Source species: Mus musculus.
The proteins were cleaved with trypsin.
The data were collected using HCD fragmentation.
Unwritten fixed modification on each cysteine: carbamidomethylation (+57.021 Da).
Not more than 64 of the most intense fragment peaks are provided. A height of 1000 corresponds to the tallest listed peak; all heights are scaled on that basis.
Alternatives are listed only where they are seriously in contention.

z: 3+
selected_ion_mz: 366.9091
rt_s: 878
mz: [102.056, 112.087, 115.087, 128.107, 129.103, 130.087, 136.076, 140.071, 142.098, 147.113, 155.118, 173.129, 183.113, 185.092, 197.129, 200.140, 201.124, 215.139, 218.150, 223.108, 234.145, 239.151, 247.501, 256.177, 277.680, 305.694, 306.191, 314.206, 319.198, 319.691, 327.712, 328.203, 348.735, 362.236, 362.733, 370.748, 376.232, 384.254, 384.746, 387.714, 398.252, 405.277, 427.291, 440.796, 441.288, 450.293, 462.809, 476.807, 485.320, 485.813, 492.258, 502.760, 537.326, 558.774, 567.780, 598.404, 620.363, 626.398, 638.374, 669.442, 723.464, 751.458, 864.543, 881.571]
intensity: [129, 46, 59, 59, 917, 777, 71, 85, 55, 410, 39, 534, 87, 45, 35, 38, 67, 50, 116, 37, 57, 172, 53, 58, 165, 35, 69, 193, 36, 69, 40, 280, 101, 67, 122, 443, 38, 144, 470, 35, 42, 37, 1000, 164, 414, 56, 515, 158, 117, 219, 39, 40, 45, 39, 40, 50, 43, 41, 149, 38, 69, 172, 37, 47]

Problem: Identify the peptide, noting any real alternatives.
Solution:
- VRAARTLLAK - almost certain

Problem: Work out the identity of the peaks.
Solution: 147.11 = y1, 218.15 = y2, 256.18 = b2, 398.25 = b4, 277.68 = b5(2+), 328.20 = b6(2+), 384.75 = b7(2+), 881.57 = b8, 441.29 = b8(2+), 476.81 = b9(2+), 129.10 = y1-H2O, 130.09 = y1-NH3, 200.14 = y2-H2O, 201.12 = y2-NH3, 314.21 = y3-NH3, 427.29 = y4-NH3, 239.15 = b2-NH3, 537.33 = b5-NH3, 638.37 = b6-NH3, 319.20 = b6-H2O(2+), 319.69 = b6-NH3(2+), 751.46 = b7-NH3, 376.23 = b7-NH3(2+), 864.54 = b8-NH3, 197.13 = internal TL-H2O, 215.14 = internal TL, 112.09 = R-NH3 immonium

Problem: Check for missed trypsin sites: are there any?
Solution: 2 left uncut: after R2 and R5.

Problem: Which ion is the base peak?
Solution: The ion at m/z 427.291 is y4-NH3, corresponding to the last 4 residues (LLAK), charge 1+ after loss of ammonia.

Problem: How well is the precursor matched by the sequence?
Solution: m/z calculated: 366.9084. Resulting error: +2.0 ppm.

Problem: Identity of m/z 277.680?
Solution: That's b5(2+) at m/z 277.680, in other words the first 5 residues (VRAAR), charge 2+.